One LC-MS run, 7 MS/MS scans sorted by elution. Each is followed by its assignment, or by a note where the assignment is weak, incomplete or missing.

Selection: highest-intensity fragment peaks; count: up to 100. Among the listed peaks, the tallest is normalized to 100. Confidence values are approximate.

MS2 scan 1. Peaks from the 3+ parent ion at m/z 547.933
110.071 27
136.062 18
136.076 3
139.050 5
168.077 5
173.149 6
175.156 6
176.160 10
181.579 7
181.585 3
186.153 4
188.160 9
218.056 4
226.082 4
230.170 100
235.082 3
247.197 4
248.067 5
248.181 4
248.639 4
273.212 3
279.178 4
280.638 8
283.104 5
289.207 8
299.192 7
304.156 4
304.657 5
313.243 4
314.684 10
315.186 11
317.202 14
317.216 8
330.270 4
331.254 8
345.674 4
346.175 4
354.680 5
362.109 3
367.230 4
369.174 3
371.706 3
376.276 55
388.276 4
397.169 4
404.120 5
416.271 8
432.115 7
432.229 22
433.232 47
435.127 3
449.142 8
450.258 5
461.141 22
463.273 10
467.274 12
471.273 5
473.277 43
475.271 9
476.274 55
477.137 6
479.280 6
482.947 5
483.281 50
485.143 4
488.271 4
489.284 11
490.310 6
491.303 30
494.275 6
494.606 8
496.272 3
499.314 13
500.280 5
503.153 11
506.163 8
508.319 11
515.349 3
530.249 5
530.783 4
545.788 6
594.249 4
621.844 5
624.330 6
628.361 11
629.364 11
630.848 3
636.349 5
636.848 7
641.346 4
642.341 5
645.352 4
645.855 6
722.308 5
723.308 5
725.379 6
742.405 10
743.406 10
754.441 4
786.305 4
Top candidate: (+229.16)-S(+79.97)M(+15.99)NQINHDK(+229.16) via the M+1 peak (high)
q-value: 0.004
Protein match: Pseudouridylate synthase, putative (PF3D7_0914000, Q8I312)
Annotation: 376.276 is y1 | 491.303 is y2 | 628.361 is y3 | 314.684 is y3++ | 742.405 is y4 | 371.706 is y4++ | 397.169 is b1 | 786.305 is b4 | 725.379 is y4-NH3 | 594.249 is b3-CH4SO | 722.308 is b4-CH4SO | 369.174 is a1 | 110.071 is imm. H | 230.170 is whole tag | 315.186 is y3++ iso1 | 629.364 is y3 iso1 | 723.308 is b4-CH4SO iso1 | 743.406 is y4 iso1

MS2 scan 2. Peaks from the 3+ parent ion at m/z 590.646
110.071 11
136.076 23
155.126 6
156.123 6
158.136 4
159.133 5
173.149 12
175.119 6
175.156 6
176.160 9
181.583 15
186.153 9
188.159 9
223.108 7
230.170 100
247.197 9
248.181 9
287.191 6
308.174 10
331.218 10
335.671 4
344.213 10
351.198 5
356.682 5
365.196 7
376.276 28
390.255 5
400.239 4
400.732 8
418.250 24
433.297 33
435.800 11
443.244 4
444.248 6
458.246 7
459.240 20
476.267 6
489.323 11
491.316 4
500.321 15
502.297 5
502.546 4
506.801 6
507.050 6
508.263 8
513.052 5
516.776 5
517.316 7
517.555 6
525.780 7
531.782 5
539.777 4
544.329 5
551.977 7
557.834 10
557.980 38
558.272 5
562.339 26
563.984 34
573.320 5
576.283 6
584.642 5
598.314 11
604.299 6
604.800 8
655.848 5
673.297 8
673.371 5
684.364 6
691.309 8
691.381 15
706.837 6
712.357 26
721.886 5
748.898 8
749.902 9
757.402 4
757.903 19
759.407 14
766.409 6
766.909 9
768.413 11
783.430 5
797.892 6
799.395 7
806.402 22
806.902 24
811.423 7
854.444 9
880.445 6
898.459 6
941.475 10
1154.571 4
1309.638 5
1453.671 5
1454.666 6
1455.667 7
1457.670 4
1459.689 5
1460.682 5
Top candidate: (+229.16)-NDRNVSYEEGK(+229.16) via the M+1 peak (high)
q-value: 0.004
Protein match: Ras-related protein Rab-1B (PF3D7_0512600, A0A5K1K8H7)
Annotation: 376.276 is y1 | 433.297 is y2 | 562.339 is y3 | 691.381 is y4 | 854.444 is y5 | 941.475 is y6 | 655.848 is y9++ | 344.213 is b1 | 459.240 is b2 | 308.174 is b3++ | 365.196 is b4++ | 458.246 is b6++ | 539.777 is b7++ | 604.299 is b8++ | 544.329 is y3-H2O | 673.371 is y4-H2O | 598.314 is b3-NH3 | 712.357 is b4-NH3 | 356.682 is b4-NH3++ | 811.423 is b5-NH3 | 898.459 is b6-NH3 | 584.642 is p-NH3+++ | 136.076 is imm. Y | 230.170 is whole tag | 604.800 is b8++ iso1

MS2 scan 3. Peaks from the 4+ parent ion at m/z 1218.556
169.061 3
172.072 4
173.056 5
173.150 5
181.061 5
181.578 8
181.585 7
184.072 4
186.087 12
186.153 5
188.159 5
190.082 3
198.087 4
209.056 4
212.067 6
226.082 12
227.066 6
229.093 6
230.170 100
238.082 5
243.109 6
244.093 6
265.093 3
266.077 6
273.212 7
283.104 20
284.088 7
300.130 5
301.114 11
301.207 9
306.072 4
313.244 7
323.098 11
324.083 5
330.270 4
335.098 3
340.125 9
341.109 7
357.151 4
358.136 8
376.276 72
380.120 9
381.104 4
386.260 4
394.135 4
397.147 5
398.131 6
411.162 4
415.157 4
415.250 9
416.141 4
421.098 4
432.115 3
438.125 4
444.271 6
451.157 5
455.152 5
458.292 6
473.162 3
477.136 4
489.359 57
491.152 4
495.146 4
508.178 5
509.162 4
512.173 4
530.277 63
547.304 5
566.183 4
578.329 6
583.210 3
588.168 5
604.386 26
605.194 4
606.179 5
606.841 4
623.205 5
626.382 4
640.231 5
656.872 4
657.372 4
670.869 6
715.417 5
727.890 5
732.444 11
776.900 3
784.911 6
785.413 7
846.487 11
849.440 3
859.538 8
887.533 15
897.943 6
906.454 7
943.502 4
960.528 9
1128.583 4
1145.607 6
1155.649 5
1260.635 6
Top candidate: (+229.16)-ANDK(+229.16)PGNGQNNQDGQNDQDGQDGQDGQNNQDGQNNQDIK(+229.16) via the M+1 peak (low) / (+229.16)-ANDK(+229.16)PGNGQNNQDGQN(+0.98)DQDGQDGQDGQNNQDGQNNQDIK(+229.16) (very low) / (+229.16)-ANDK(+229.16)PGNGQNNQDGQNDQDGQDGQDGQN(+0.98)NQDGQNNQDIK(+229.16) (very low) / (+229.16)-ANDK(+229.16)PGNGQNNQDGQNDQDGQDGQDGQNN(+0.98)QDGQNNQDIK(+229.16) (very low)
Either deamidation, or the instrument picked a heavier isotope.
Annotation under the best match: 376.276 is y1 | 489.359 is y2 | 604.386 is y3 | 732.444 is y4 | 846.487 is y5 | 960.528 is y6 | 1145.607 is y8 | 1260.635 is y9 | 301.207 is b1 | 415.250 is b2 | 530.277 is b3 | 887.533 is b4 | 444.271 is b4++ | 1155.649 is b7 | 578.329 is b7++ | 606.841 is b8++ | 670.869 is b9++ | 727.890 is b10++ | 784.911 is b11++ | 906.454 is b13++ | 715.417 is y4-NH3 | 943.502 is y6-NH3 | 1128.583 is y8-NH3 | 897.943 is b13-NH3++ | 273.212 is a1 | 859.538 is a4 | 172.072 is GN internal | 173.056 is DG internal | 186.087 is GQ internal | 229.093 is NN internal | 243.109 is QN internal | 244.093 is QD internal | 300.130 is NGQ internal | 301.114 is QDG internal | 357.151 is QNN internal | 358.136 is NQD internal | 415.157 is NQDG internal | 416.141 is DQDG internal | 473.162 is NDQD internal | 626.382 is K(+229.16)PGN internal | 230.170 is whole tag | 785.413 is b11++ iso1

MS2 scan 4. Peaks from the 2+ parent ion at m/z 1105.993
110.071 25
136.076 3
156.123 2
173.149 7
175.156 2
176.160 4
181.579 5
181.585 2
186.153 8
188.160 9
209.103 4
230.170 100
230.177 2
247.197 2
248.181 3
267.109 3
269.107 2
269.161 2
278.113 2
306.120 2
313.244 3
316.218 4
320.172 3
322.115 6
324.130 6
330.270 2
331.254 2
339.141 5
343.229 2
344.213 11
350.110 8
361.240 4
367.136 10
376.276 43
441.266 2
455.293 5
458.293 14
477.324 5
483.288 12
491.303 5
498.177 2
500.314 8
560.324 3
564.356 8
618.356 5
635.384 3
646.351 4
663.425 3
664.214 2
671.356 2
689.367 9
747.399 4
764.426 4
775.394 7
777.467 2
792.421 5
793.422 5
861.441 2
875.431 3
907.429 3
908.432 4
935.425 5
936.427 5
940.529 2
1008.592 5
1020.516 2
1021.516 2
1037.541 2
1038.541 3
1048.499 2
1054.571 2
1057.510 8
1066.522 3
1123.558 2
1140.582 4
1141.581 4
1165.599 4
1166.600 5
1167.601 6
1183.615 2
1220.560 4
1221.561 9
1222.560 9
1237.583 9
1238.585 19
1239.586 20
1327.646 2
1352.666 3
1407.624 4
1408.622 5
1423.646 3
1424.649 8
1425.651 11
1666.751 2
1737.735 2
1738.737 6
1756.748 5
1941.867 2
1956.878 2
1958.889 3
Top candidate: (+229.16)-NRYEC(+57.02)LGDADES(+79.97)DK(+229.16) via the M+1 peak (fairly high)
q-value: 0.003
Protein match: RNA-binding protein, putative (PF3D7_1110400, Q8IIQ7)
Annotation: 376.276 is y1 | 491.303 is y2 | 344.213 is b1 | 500.314 is b2 | 792.421 is b4 | 1237.583 is b8 | 1423.646 is b10 | 560.324 is y3-H3PO4 | 689.367 is y4-H3PO4 | 875.431 is y6-H3PO4 | 483.288 is b2-NH3 | 646.351 is b3-NH3 | 775.394 is b4-NH3 | 935.425 is b5-NH3 | 1048.499 is b6-NH3 | 1220.560 is b8-NH3 | 316.218 is a1 | 635.384 is a3 | 764.426 is a4 | 136.076 is imm. Y | 230.170 is whole tag | 793.422 is b4 iso1 | 936.427 is b5-NH3 iso1 | 1221.561 is b8-NH3 iso1 | 1222.560 is b8-NH3 iso2 | 1238.585 is b8 iso1 | 1239.586 is b8 iso2 | 1424.649 is b10 iso1 | 1425.651 is b10 iso2

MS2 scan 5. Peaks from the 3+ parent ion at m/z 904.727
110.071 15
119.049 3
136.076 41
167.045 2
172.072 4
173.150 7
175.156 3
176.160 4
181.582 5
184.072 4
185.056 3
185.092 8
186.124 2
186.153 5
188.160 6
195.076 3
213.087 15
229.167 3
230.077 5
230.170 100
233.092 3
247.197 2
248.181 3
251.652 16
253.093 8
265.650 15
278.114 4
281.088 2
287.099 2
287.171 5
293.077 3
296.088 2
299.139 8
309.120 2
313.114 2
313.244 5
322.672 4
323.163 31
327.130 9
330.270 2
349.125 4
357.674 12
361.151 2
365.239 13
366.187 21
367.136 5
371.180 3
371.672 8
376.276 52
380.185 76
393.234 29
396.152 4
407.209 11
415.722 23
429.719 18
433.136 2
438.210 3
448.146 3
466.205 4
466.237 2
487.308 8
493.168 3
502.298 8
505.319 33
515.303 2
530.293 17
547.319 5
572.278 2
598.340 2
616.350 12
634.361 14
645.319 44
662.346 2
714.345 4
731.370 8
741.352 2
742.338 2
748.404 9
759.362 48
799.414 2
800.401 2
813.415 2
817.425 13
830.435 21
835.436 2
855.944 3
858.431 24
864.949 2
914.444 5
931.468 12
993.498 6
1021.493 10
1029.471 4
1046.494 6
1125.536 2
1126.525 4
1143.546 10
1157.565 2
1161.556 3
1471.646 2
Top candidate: (+229.16)-YHDNVYYNGDPDNS(+79.97)NEEK(+229.16) via the M+1 peak (fairly high) / (+229.16)-YHDNVYYN(+0.98)GDPDNS(+79.97)NEEK(+229.16) (very low)
Either deamidation, or the instrument picked a heavier isotope.
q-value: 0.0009
Protein match: Kinase (PF3D7_1316100, Q8IEF3)
Annotation under the best match: 376.276 is y1 | 505.319 is y2 | 634.361 is y3 | 748.404 is y4 | 393.234 is b1 | 530.293 is b2 | 265.650 is b2++ | 645.319 is b3 | 323.163 is b3++ | 759.362 is b4 | 380.185 is b4++ | 858.431 is b5 | 429.719 is b5++ | 1021.493 is b6 | 487.308 is y2-H2O | 616.350 is y3-H2O | 731.370 is y4-NH3 | 817.425 is y5-H3PO4 | 931.468 is y6-H3PO4 | 466.237 is y6-H3PO4++ | 1046.494 is y7-H3PO4 | 1143.546 is y8-H3PO4 | 572.278 is y8-H3PO4++ | 741.352 is b4-H2O | 742.338 is b4-NH3 | 371.180 is b4-H2O++ | 371.672 is b4-NH3++ | 365.239 is a1 | 502.298 is a2 | 830.435 is a5 | 993.498 is a6 | 172.072 is NG internal | 185.092 is DP-CO internal | 213.087 is DP internal | 230.077 is DN internal | 253.093 is HD internal | 278.114 is YN internal | 287.099 is NGD internal | 327.130 is PDN internal | 367.136 is HDN internal | 466.205 is HDNV internal | 110.071 is imm. H | 136.076 is imm. Y | 230.170 is whole tag

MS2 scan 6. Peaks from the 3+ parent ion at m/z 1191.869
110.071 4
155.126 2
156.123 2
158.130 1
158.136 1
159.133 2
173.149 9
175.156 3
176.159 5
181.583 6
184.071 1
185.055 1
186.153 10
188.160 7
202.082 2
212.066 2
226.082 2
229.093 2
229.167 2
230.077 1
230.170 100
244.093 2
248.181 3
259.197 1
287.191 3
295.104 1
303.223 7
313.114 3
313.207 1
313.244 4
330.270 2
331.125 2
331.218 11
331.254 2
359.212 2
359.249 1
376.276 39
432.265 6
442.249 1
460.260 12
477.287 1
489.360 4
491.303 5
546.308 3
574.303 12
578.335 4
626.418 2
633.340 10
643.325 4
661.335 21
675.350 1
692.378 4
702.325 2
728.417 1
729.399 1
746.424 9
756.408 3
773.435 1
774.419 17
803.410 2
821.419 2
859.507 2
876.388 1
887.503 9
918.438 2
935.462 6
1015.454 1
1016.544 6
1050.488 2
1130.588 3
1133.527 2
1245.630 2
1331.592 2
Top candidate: (+229.16)-TENSLLENNSNENK(+229.16)S(+79.97)ET(+79.97)DNENSDK(+229.16) via the M+1 peak (low) / (+229.16)-TENSLLENNS(+79.97)NENK(+229.16)SET(+79.97)DNENSDK(+229.16) via the M+1 peak (very low) / (+229.16)-TENSLLENNS(+79.97)NENK(+229.16)S(+79.97)ETDNENSDK(+229.16) via the M+1 peak (very low)
Same sequence; the site is what is uncertain.
Protein match: Tetratricopeptide repeat protein, putative (PF3D7_1241900, Q8I510)
Annotation under the best match: 376.276 is y1 | 491.303 is y2 | 578.335 is y3 | 692.378 is y4 | 821.419 is y5 | 935.462 is y6 | 1050.488 is y7 | 331.218 is b1 | 460.260 is b2 | 574.303 is b3 | 661.335 is b4 | 774.419 is b5 | 887.503 is b6 | 1016.544 is b7 | 1130.588 is b8 | 359.249 is y1-NH3 | 675.350 is y4-NH3 | 803.410 is y5-H2O | 918.438 is y6-NH3 | 1133.527 is y8-H3PO4 | 1015.454 is y13-H3PO4++ | 442.249 is b2-H2O | 643.325 is b4-H2O | 756.408 is b5-H2O | 303.223 is a1 | 432.265 is a2 | 546.308 is a3 | 633.340 is a4 | 746.424 is a5 | 859.507 is a6 | 184.071 is NS-H2O internal | 202.082 is NS internal | 226.082 is EN-H2O internal | 229.093 is NN internal | 230.077 is DN internal | 244.093 is EN internal | 313.114 is ENS-H2O internal | 331.125 is ENS internal | 230.170 is whole tag

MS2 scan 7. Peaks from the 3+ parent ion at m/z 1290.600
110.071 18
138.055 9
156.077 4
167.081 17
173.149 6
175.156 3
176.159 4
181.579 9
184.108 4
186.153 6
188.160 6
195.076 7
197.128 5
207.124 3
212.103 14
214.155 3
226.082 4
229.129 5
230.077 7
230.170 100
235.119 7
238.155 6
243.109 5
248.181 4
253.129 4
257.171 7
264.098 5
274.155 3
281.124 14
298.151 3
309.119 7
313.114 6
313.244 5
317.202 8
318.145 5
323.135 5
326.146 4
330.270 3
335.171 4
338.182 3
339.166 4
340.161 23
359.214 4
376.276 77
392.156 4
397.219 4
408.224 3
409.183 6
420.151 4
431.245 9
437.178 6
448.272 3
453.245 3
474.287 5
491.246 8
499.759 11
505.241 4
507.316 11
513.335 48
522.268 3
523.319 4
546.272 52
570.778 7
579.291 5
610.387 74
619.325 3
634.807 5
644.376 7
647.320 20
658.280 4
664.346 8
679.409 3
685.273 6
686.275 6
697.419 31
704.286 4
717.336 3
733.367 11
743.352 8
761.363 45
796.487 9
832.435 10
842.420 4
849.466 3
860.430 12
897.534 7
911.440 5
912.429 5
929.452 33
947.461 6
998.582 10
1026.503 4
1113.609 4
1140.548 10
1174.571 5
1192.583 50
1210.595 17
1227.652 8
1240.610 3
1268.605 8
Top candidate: (+229.16)-SNDTNVS(+79.97)PNQINDTNVS(+79.97)PNQINDTTVSPHK(+229.16) via the M+1 peak (medium) / (+229.16)-SNDTNVS(+79.97)PNQINDT(+79.97)NVSPNQINDTTVSPHK(+229.16) via the M+1 peak (very low)
Same sequence; the site is what is uncertain.
Protein match: Proteasome activator complex subunit 4, putative (PF3D7_0812100, Q8IAV6)
Annotation under the best match: 376.276 is y1 | 513.335 is y2 | 257.171 is y2++ | 610.387 is y3 | 697.419 is y4 | 796.487 is y5 | 897.534 is y6 | 998.582 is y7 | 1113.609 is y8 | 1227.652 is y9 | 317.202 is b1 | 431.245 is b2 | 546.272 is b3 | 647.320 is b4 | 761.363 is b5 | 860.430 is b6 | 679.409 is y4-H2O | 743.352 is b5-H2O | 842.420 is b6-H2O | 929.452 is b7-H3PO4 | 1026.503 is b8-H3PO4 | 1140.548 is b9-H3PO4 | 1268.605 is b10-H3PO4 | 619.325 is a4 | 733.367 is a5 | 832.435 is a6 | 184.108 is PN-CO internal | 207.124 is PH-CO internal | 212.103 is PN internal | 230.077 is ND internal | 235.119 is PH internal | 243.109 is NQ internal | 340.161 is PNQ internal | 453.245 is PNQI internal | 110.071 is imm. H | 230.170 is whole tag

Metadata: The sample derives from Plasmodium falciparum 3D7. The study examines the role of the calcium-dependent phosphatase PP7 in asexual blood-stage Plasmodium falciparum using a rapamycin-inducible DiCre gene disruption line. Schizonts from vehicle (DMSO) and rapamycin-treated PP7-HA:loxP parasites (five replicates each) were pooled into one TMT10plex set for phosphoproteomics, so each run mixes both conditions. Experimental condition: strain: 3D7 DiCre PP7-HA:loxP; material: schizonts (saponin-lysed parasite pellet); medium: RPMI 1640 with Albumax II in human erythrocytes; extract: SMOAC phosphopeptide enrichment, basic reversed-phase fractionation; tmt channels: vehicle (DMSO) vs rapamycin-induced PP7 disruption, 5 each; fraction: fraction 4. enzyme=trypsin. Tandem mass spectra were obtained on Orbitrap Eclipse by means of HCD fragmentation.